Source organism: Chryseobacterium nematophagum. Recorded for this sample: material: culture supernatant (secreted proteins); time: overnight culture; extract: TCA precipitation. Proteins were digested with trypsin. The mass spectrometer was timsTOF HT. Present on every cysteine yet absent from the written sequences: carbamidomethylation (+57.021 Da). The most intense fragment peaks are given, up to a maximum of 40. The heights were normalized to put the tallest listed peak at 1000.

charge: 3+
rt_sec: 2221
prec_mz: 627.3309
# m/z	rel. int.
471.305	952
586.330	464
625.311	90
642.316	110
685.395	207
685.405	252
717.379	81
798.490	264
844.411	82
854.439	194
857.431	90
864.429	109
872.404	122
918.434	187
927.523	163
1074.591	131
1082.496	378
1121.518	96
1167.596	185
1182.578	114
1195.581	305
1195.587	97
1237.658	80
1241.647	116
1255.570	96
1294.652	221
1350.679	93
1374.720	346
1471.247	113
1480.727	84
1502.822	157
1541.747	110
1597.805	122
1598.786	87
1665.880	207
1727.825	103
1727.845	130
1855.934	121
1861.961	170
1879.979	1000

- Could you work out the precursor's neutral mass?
  In daltons, 1878.971, from (m/z − 1.00728) × 3.

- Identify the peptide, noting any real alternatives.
  DVYKHYFELVDPAKR - very high

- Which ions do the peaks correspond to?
  471.305: y4, 586.330: y5, 625.311: b5-H2O, 685.395: y6, 798.490: y7, 927.523: y8, 1074.591: y9, 1082.496: b8, 1195.581: b9, 1237.658: y10, 1294.652: b10, 1374.720: y11, 1502.822: y12, 1665.880: y13, 1879.979: precursor

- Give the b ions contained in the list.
  b8, b9 and b10.

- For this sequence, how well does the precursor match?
  Taking 627.3282 as the calculated m/z, the error equals +4.3 ppm.